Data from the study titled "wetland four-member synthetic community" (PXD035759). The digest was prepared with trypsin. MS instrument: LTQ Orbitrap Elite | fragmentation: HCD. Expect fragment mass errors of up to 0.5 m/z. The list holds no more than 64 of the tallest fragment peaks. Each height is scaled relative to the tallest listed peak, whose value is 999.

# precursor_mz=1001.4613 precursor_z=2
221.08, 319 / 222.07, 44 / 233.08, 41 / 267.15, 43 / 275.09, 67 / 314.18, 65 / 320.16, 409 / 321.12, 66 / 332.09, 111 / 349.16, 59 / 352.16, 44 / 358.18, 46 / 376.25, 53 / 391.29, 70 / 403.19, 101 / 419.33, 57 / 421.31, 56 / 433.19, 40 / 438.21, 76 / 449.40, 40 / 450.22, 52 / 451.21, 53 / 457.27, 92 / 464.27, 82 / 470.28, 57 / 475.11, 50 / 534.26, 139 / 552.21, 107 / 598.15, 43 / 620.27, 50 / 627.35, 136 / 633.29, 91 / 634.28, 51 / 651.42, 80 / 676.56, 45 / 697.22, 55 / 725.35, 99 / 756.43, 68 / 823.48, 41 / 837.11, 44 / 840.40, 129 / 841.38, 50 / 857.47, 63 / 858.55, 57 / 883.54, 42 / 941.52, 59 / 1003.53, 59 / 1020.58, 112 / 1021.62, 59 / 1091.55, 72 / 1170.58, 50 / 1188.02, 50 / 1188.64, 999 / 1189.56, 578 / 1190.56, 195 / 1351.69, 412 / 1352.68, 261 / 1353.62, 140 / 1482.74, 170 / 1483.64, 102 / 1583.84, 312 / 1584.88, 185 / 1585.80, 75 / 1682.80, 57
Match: YGVVTMYPAYTEYDTTK [99%]
Modifications: none | Formula: C92H132N18O30S | Precursor error: +0.2 ppm | Cleavages seen: 13 of 16 | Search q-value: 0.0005 | Organism: Ruminiclostridium cellulolyticum | Residues the ladder does not order: Y1-G2, T15-K17
Fragment assignments: 221.08 -> b2 | 320.16 -> b3 | 349.16 -> y3 | 391.29 -> a4 | 419.33 -> b4 | 464.27 -> y4 | 627.35 -> y5 | 633.29 -> b6-H2O | 651.42 -> b6 | 676.56 -> y11 2+ | 756.43 -> y6 | 840.40 -> y7-NH3 | 841.38 -> y7-NH3 M+1 | 857.47 -> y7 | 883.54 -> a8 | 1003.53 -> y8-NH3 | 1020.58 -> y8 | 1021.62 -> y8 M+1 | 1091.55 -> y9 | 1170.58 -> y10-H2O | 1188.64 -> y10 | 1189.56 -> y10 M+1 | 1351.69 -> y11 | 1352.68 -> y11 M+1 | 1482.74 -> y12 | 1483.64 -> y12 M+1 | 1583.84 -> y13 | 1584.88 -> y13 M+1 | 1682.80 -> y14